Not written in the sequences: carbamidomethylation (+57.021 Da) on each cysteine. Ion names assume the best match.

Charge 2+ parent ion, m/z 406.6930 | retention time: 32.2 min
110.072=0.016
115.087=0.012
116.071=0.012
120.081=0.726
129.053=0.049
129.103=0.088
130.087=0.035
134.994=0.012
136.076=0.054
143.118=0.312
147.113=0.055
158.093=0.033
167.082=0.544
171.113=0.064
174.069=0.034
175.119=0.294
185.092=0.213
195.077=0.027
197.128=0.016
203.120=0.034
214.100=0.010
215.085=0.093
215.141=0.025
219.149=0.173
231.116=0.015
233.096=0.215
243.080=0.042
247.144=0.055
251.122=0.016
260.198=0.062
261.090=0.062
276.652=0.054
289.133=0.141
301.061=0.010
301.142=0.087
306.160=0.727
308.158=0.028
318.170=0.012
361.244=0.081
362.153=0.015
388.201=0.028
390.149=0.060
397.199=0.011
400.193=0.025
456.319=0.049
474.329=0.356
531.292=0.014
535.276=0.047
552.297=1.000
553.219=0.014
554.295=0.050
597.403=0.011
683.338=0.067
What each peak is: y(1) +R 175.12, y(2) +M 306.16, y(4) +FV 552.30, y(4)^2+ 276.65, y(5) +M 683.34, b(2) +Q(+0.98)M 261.09, y(1)-17 158.09, y(2)-17 289.13, y(3)-17 388.20, y(4)-17 535.28, b(2)-18 243.08, b(3)-18 390.15, a(2) 233.10, internal VM-28 203.12, internal FV-28 219.15, internal VM 231.12, internal FV 247.14, Imm-F 120.08
Candidate: Q(+0.98)MFVMR
Assignment confidence: high, 95%
Runners-up: none in contention
Molecular formula: C35H57N9O9S2 | Mass error: -0.8 ppm

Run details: The biological material was derived from Homo sapiens. Protein digestion was performed with trypsin. Fragment ions were generated by HCD.